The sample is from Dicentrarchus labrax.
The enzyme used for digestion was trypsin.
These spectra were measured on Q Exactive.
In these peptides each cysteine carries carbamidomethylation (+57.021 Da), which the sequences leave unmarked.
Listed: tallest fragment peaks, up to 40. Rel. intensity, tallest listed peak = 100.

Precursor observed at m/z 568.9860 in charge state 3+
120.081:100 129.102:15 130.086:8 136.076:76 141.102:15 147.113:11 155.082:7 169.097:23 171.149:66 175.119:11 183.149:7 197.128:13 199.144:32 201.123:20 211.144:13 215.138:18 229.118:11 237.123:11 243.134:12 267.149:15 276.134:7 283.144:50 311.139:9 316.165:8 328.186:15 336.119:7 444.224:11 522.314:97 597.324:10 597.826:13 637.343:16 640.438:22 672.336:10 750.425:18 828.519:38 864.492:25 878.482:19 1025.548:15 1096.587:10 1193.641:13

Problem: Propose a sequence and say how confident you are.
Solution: VVEIAPAFQLDPHLR (prob. 0.99)

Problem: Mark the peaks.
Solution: 120.081: imm F | 141.102: internal AP-CO | 169.097: internal AP | 171.149: a2 | 175.119: y1 | 199.144: b2 | 201.123: internal VE-CO | 215.138: internal EI-CO | 229.118: internal VE | 243.134: internal EI | 276.134: internal FQ | 316.165: internal PAF | 328.186: b3 | 444.224: internal PAFQ | 522.314: y4 | 597.324: y10^2 | 597.826: y10^2 M+1 | 637.343: y5 | 672.336: internal PAFQLD | 750.425: y6 | 878.482: y7 | 1025.548: y8 | 1096.587: y9 | 1193.641: y10

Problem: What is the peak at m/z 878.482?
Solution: m/z 878.482 corresponds to y7, i.e. the last 7 residues (QLDPHLR), charge 1+.

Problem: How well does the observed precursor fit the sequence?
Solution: Theoretical m/z 568.9859; mass error +0.2 ppm.

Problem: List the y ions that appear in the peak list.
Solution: y1, y4, y5, y6, y7, y8, y9 and y10.